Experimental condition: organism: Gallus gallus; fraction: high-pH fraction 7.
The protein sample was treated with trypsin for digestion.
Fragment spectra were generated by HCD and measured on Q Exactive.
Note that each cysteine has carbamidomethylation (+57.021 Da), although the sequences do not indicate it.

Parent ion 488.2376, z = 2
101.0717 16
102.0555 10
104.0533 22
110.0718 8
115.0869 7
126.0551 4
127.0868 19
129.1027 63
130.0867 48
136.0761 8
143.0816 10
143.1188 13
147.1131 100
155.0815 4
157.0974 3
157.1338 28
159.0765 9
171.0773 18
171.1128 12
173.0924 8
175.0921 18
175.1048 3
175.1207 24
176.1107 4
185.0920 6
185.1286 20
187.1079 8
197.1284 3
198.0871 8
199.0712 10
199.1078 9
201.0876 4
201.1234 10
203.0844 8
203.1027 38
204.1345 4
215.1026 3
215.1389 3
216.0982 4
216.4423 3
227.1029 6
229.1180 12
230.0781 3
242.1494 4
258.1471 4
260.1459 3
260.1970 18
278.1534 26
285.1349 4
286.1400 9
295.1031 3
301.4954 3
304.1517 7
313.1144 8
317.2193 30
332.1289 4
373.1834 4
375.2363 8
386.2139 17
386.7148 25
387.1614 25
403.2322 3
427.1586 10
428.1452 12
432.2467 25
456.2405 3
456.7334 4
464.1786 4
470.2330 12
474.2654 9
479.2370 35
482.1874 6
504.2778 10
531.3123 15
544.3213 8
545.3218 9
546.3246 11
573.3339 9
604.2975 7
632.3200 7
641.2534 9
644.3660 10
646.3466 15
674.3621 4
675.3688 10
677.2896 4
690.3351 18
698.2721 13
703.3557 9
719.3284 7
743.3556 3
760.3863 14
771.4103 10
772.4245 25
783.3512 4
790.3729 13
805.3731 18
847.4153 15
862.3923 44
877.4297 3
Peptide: QSNDVDGLK
Estimated probability: 0.90
Also possible: none in contention
Modified residues: none; Precursor mass error: -6.4 ppm; Backbone bonds with an ion: 8 of 8; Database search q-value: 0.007; Source protein: EBNA1 binding protein 2 (EBNA1BP2, A0A8V0ZNT5); Protein's organism: Gallus gallus; Observed mass: 974.461 Da; Stretches of unproven order: none
Peak labels:
101.0717 → a1
129.1027 → y1-18
130.0867 → y1-17
147.1131 → y1
198.0871 → b2-18
199.0712 → b2-17
216.0982 → b2
260.1970 → y2
286.1400 → int(DGL)
313.1144 → b3-17
317.2193 → y3
427.1586 → b4-18
428.1452 → b4-17
432.2467 → y4
479.2370 → prec-18^2
531.3123 → y5
641.2534 → b6-18
646.3466 → y6
698.2721 → b7-18
743.3556 → y7-17
760.3863 → y7
847.4153 → y8